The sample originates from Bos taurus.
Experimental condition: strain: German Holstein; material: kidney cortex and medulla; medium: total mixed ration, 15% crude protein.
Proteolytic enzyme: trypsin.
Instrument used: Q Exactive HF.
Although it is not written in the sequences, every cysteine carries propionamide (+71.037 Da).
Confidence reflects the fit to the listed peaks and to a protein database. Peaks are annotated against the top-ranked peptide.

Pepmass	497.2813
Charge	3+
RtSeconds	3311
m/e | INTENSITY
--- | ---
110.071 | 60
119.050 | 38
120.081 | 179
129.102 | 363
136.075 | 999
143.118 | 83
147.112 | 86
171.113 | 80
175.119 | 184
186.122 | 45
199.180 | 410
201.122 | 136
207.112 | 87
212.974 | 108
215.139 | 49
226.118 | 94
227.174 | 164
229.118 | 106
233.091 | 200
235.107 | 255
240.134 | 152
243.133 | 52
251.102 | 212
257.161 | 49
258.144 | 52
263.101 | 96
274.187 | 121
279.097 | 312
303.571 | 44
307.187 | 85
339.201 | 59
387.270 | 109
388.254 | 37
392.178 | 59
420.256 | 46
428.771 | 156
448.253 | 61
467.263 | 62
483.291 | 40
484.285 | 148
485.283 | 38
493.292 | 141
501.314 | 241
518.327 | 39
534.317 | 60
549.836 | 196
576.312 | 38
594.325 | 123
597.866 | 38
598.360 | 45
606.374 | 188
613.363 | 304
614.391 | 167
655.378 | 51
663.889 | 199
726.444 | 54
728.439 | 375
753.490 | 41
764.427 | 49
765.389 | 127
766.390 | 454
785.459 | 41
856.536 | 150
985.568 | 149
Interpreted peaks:
* 136.08 = Y immonium
* 199.18 = int(LL-28)
* 728.44 = y6
* 279.10 = b2
* 501.31 = y4
* 251.10 = a2
* 663.89 = y11^2
* 549.84 = y9^2
* 606.37 = y10^2
* 175.12 = y1
* 614.39 = y5
* 227.17 = int(LL)
* 428.77 = y7^2
* 240.13 = int(EK-18)
* 856.54 = y7
* 985.57 = y8
* 484.29 = y4-17
* 493.29 = y8^2
* 201.12 = int(DL-28)
* 274.19 = y2
* 387.27 = y3
* 229.12 = int(DL)
* 392.18 = b3
* 258.14 = int(EK)
* 243.13 = int(LE)
* 655.38 = y11-17^2
* 215.14 = int(LE-28)
* 257.16 = y2-17
* 420.26 = y7-17^2
* 597.87 = y10-17^2
Suggested sequence: YDLLEKNINIVR (0.90)
Calculated mass: 1488.8300 Da
Precursor mass error: -5.3 ppm
Matched intensity: 60%
Backbone bonds with an ion: 11 of 11
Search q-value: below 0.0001
Protein match: Aconitate hydratase, mitochondrial (ACO2, P20004)
Position in protein: 45-56